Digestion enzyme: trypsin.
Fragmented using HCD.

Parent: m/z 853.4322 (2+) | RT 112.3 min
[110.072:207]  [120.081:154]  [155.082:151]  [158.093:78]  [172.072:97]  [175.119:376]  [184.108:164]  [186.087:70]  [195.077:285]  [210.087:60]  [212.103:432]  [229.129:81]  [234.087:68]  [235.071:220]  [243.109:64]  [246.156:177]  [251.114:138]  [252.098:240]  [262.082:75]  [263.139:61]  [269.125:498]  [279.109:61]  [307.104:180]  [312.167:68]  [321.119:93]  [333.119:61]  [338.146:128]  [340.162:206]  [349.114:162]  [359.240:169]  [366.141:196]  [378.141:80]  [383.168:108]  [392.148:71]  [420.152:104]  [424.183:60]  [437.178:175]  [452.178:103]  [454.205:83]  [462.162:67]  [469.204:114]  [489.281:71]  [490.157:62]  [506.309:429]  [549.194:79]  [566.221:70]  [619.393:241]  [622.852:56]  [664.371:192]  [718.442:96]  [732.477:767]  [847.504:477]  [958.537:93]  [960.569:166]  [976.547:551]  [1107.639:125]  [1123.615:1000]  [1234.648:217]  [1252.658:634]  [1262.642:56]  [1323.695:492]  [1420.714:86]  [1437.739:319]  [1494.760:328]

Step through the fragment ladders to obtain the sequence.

The precursor ion at m/z 853.4322 carries charge 2+, so its neutral mass is 1704.850 Da.

y ions read from the C-terminal end; the starting point is water plus a proton (19.018):
y1 175.119: +156.101 = R
y2 246.156: +71.037 = A
y3 359.240: +113.084 = L/I
y4 506.309: +147.069 = F
y5 619.393: +113.084 = L/I
y6 732.477: +113.084 = L/I
y7 847.504: +115.027 = D
y8 976.547: +129.043 = E
y9 1123.615: +147.068 = F
y10 1252.658: +129.043 = E
y11 1323.695: +71.037 = A
y12 1437.739: +114.044 = N
y13 1494.760: +57.021 = G
The whole peptide (MH+) lies 211.10 above the last y ion, matching a gap, perhaps N + P

b ladder, starting at 1.007 for a proton, read from the N-terminus:
b2 212.103: +211.096 = a gap, perhaps N + P
b3 269.125: +57.022 = G
b4 383.168: +114.043 = N
b5 454.205: +71.037 = A

Partial sequence: [gap 211.096]GNAEFEDLLFLAR. L = Leu or Ile.

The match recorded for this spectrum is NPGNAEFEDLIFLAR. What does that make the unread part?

211.096 Da is NP, whose residues add up to 211.096.
Whole peptide: calculated 1704.847 Da, measured 1704.850.

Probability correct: 99%
Assigned peaks:
immonium F: 120.08
int PG: 155.08
y1-17: 158.09
int GN: 172.07
y1: 175.12
a2: 184.11
int NA: 186.09
b2-17: 195.08
b2: 212.10
y2-17: 229.13
int GNA: 243.11
y2: 246.16
b3-18: 251.11
b3-17: 252.10
b3: 269.13
int PGNA: 340.16
y3: 359.24
b4-17: 366.14
b4: 383.17
int FED: 392.15
b5-17: 437.18
b5: 454.21
int PGNAE: 469.20
y4-17: 489.28
y4: 506.31
b6-17: 566.22
y5: 619.39
y6: 732.48
y7: 847.50
y8-18: 958.54
y8: 976.55
y9: 1123.62
y10-18: 1234.65
y10: 1252.66
y11: 1323.70
y12-17: 1420.71
y12: 1437.74
y13: 1494.76